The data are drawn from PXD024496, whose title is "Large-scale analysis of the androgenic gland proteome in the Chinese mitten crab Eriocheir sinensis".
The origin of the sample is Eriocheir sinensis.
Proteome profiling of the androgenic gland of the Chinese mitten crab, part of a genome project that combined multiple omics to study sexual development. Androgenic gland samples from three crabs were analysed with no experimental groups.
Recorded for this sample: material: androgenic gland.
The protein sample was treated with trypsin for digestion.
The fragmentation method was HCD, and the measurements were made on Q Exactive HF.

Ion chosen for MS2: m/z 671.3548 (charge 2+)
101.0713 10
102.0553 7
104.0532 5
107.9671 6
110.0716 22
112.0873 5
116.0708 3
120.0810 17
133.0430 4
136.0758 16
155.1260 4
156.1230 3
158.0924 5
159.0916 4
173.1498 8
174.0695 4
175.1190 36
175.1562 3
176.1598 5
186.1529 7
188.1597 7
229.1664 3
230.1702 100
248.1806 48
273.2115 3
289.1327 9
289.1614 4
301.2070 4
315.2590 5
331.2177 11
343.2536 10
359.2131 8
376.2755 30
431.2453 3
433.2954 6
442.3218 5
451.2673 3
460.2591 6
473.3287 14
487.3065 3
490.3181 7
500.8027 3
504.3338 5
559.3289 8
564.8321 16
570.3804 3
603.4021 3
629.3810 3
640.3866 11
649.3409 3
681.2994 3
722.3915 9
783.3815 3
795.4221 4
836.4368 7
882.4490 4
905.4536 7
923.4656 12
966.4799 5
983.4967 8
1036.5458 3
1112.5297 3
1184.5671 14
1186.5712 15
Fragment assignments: {"y1 +R": 175.1190, "y6": 783.3815, "y7 +V": 882.4490, "y8 +T": 983.4967, "b1 +[TMT6plex]-E": 359.2131, "b2 +T": 460.2591, "b3 +V": 559.3289, "b4 +Y": 722.3915, "b5 +N": 836.4368, "b6 +S": 923.4656, "b7 +I": 1036.5458, "y1-NH3": 158.0924, "y2-NH3": 289.1327, "b6-H2O": 905.4536, "a1": 331.2177, "imm. E": 102.0553, "imm. M": 104.0532, "imm. R-NH3": 112.0873, "imm. Y": 136.0758, "intact tag": 230.1702}
Rank 1: [TMT6plex]-ETVYNSIMR (0.99)
Error: -0.8 ppm
Protein: Skeletal muscle actin 1 (ActSK1, A0A0B5J9E4)
Observed mass: 1340.695 Da
Specificity: one end was not made by the enzyme
Stretches of unproven order: none